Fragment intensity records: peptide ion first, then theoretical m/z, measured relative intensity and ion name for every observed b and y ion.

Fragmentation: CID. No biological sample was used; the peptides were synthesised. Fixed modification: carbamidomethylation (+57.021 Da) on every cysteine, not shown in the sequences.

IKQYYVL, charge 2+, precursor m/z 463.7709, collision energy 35
- 132.102 / 5 = y1
- 231.170 / 18 = y2
- 242.186 / 9 = b2
- 348.689 / 6 = b5^2
- 370.245 / 26 = b3
- 394.234 / 13 = y3
- 398.224 / 33 = b6^2
- 407.229 / 6 = y6^2
- 533.308 / 22 = b4
- 557.297 / 4 = y4
- 685.356 / 14 = y5
- 696.372 / 35 = b5
- 795.440 / 100 = b6
- 813.451 / 7 = y6

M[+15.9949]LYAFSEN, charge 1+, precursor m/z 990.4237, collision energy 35
- 424.190 / 12 = b3
- 495.227 / 21 = b4
- 496.204 / 6 = y4
- 567.241 / 10 = y5
- 642.296 / 49 = b5
- 729.328 / 18 = b6
- 730.304 / 20 = y6
- 843.388 / 4 = y7
- 858.370 / 100 = b7

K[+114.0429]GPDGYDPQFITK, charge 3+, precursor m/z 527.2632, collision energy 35
- 248.160 / 6 = y2
- 300.167 / 1 = b2
- 361.245 / 2 = y3
- 366.669 / 8 = b6^2
- 367.216 / 95 = y6^2
- 424.729 / 100 = y7^2
- 472.709 / 2 = b8^2
- 506.261 / 3 = y8^2
- 508.313 / 8 = y4
- 512.246 / 5 = b4
- 536.738 / 2 = b9^2
- 569.268 / 3 = b5
- 610.273 / 5 = b10^2
- 636.372 / 3 = y5
- 666.815 / 16 = b11^2
- 717.338 / 9 = b12^2
- 732.331 / 12 = b6
- 733.424 / 51 = y6
- 847.358 / 26 = b7
- 848.451 / 19 = y7